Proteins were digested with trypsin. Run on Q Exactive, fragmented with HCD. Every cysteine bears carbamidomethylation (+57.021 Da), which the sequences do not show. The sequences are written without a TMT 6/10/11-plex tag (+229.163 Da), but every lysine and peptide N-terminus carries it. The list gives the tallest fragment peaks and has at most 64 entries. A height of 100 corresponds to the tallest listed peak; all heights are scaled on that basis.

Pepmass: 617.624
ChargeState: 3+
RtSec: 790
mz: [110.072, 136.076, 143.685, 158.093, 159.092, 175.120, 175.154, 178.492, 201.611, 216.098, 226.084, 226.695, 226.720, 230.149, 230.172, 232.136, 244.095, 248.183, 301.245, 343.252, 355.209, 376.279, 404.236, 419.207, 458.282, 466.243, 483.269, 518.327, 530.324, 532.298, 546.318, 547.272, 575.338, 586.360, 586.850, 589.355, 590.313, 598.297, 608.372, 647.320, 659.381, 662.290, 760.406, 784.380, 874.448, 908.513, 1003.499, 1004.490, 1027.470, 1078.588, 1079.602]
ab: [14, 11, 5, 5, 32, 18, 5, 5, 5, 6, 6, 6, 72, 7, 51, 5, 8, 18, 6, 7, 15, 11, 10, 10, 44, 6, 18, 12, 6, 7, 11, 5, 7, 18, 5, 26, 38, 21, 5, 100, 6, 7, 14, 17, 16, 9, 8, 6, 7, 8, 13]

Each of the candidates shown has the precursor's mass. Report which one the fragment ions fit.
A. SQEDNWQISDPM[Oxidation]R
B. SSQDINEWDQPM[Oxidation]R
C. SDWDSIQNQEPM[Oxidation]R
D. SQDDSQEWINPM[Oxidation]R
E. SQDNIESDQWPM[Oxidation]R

B (SSQDINEWDQPM[Oxidation]R).

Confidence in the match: highly likely, 90%
Identified fragments: 158.09 y(1)-NH3, 159.09 imm(W), 175.12 y(1), 230.17 intact tag, 355.21 y(3)-CH4SO, 404.24 b(2), 419.21 y(3), 483.27 y(4)-CH4SO, 532.30 b(3), 547.27 y(4), 598.30 y(5)-CH4SO, 647.32 b(4), 662.29 y(5), 760.41 b(5), 784.38 y(6)-CH4SO, 874.45 b(6), 1003.50 b(7), 1004.49 b(7) M+1, 1027.47 y(8)-CH4SO